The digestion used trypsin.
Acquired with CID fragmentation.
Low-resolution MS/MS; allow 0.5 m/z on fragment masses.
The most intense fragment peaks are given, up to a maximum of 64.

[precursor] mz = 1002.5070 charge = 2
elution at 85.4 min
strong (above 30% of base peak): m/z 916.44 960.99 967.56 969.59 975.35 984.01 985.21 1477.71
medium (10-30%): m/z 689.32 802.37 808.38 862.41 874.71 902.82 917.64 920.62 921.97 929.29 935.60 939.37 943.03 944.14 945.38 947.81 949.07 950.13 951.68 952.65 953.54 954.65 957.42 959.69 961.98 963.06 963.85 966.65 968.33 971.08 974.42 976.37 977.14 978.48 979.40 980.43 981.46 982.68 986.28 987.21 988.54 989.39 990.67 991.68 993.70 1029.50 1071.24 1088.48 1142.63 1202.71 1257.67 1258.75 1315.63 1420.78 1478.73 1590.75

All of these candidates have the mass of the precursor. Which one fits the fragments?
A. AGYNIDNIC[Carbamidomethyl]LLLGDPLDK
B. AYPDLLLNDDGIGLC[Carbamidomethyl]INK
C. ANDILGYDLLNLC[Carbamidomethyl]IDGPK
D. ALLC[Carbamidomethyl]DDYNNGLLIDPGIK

Choice C, ANDILGYDLLNLC[Carbamidomethyl]IDGPK. The number of matched b and y ions is 2 for A, 3 for B, 15 for C and 2 for D.

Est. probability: 0.99
Explained peaks:
y6	689.32
y7	802.37
b8	862.41
y8	916.44
y8 iso1	917.64
b9-H2O	957.42
b9	975.35
b9 iso1	976.37
p-H2O^2+	993.70
y9	1029.50
b10	1088.48
y10	1142.63
b11	1202.71
y11	1257.67
y11 iso1	1258.75
b12	1315.63
y12	1420.78
y13	1477.71
y13 iso1	1478.73
y14	1590.75